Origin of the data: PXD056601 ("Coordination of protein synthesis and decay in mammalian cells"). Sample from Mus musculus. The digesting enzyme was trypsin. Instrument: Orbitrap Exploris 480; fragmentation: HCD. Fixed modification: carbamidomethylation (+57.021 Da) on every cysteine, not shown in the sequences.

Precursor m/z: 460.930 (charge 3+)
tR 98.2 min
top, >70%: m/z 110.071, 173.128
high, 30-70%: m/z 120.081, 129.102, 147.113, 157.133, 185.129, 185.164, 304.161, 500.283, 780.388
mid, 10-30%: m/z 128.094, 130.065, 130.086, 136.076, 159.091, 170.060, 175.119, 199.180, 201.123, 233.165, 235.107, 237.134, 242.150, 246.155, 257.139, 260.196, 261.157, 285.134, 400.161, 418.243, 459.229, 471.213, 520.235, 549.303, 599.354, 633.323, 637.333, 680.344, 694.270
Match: VIWFHVVPAANK, probability 90%
PTMs: none; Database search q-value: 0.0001; Measured neutral mass: 1379.768 Da
Interpreted peaks: 110.07 = immonium H | 120.08 = immonium F | 129.10 = y1-H2O | 130.09 = y1-NH3 | 147.11 = y1 | 159.09 = immonium W | 185.16 = a2 | 261.16 = y2 | 418.24 = y8++ | 471.21 = int WFH | 500.28 = y5 | 599.35 = y6